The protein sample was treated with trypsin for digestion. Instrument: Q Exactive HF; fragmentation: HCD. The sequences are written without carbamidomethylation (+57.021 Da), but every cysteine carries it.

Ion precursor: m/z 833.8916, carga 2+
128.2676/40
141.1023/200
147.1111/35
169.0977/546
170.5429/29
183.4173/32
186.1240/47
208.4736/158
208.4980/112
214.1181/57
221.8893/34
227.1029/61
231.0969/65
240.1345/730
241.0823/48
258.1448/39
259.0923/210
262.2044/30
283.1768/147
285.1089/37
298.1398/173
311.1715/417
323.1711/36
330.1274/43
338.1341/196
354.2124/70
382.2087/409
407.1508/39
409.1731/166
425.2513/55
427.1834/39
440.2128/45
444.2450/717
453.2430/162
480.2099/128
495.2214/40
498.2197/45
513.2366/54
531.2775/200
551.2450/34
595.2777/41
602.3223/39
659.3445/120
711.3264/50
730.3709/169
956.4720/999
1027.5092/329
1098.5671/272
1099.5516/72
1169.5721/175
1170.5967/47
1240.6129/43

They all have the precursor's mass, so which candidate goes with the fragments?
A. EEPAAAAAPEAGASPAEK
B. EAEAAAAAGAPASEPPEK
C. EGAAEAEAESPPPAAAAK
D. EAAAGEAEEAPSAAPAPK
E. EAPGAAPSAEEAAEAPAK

Best fit: A
Count of matched b and y ions: 14 for A, 2 for B, 1 for C, 1 for D and 2 for E.

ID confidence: 99%
Peak labels: 956.4720 y10+ | 240.1345 int. PAA | 444.2450 y4+ | 169.0977 int. PA | 311.1715 int. PAAA | 382.2087 int. PAAAA | 1027.5092 y11+ | 259.0923 b2+ | 141.1023 int. PA-CO | 531.2775 y5+ | 338.1341 b3-H2O+ | 1169.5721 y13+ | 298.1398 int. EPA | 730.3709 y8+ | 409.1731 b4-H2O+ | 453.2430 int. PAAAAA | 480.2099 b5-H2O+ | 659.3445 y7+ | 231.0969 a2+ | 227.1029 int. EP | 214.1181 int. AAA | 711.3264 b8+ | 241.0823 b2-H2O+ | 498.2197 b5+ | 1240.6129 y14+ | 602.3223 y6+ | 258.1448 y2-H2O+ | 427.1834 b4+ | 147.1111 y1+ | 551.2450 b6-H2O+